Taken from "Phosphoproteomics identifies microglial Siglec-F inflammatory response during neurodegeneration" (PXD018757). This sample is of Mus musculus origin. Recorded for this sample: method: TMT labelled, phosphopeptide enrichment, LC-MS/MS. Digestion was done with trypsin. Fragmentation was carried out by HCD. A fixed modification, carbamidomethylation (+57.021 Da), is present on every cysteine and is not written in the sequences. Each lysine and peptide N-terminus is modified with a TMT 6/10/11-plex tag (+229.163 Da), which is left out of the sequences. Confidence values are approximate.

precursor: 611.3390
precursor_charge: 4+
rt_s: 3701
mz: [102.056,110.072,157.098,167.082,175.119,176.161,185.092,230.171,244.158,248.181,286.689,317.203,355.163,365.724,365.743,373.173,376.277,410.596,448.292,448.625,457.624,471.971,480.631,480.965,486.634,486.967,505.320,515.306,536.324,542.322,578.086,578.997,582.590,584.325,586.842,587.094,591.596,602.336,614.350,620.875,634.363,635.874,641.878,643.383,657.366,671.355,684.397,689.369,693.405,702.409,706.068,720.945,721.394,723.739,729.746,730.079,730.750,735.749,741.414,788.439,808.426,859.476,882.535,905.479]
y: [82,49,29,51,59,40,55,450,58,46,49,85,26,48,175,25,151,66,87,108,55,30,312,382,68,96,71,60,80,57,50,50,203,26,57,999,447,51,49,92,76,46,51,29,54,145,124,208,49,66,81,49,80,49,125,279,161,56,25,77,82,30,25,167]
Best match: SVRGEAAKLS(+79.97)PSSEEK
ID confidence: 90%
Modified residues: phosphorylation on S10 | Molecular formula: C93[13C]12H180N24[15N]3O36P | Protein match: DnaJ homolog subfamily B member 2 (Dnajb2, Q9QYI5) | Position in protein: 302-317 | Species: Mus musculus | Order not shown by the fragments: V2-R3, G4-L9
Peak assignments: 376.277 [y1], 505.320 [y2], 634.363 [y3], 721.394 [y4], 808.426 [y5], 905.479 [y6], 317.203 [b1], 286.689 [b3^2], 457.624 [b9^3], 244.158 [y2-18^2], 741.414 [b5-17], 620.875 [b8-17^2], 586.842 [precursor-98^4], 102.056 [immonium E], 230.171 [cleaved tag]